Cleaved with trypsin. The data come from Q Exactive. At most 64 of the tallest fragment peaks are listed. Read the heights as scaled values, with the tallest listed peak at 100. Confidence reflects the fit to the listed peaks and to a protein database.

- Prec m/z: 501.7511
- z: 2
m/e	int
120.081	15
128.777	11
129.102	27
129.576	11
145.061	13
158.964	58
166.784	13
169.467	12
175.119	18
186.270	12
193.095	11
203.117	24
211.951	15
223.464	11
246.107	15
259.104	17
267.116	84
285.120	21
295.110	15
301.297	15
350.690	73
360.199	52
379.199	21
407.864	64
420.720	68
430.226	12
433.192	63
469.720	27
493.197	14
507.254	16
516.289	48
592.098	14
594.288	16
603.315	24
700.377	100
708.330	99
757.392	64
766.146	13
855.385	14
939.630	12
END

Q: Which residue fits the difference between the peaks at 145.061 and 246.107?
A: The two peaks differ by 101.046; this matches threonine (T), residue mass 101.048.

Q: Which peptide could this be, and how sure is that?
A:
1) SGTGPSGVAGGR	99%

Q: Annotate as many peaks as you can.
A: 145.061 (b2), 175.119 (y1), 246.107 (b3), 285.120 (b4-H2O), 350.690 (y8^2), 360.199 (y4), 379.199 (y9^2), 420.720 (y10-H2O^2), 516.289 (y6), 603.315 (y7), 700.377 (y8), 757.392 (y9)

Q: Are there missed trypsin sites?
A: No.

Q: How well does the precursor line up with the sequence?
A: Theory gives m/z 501.7518; the error is then -1.4 ppm.

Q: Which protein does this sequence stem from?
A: IQ motif and SEC7 domain-containing protein 2 (Iqsec2, Q5DU25), residues 658 to 669.

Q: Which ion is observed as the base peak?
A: The signal at m/z 700.377 corresponds to y8, namely the last 8 residues (PSGVAGGR), charge 1+.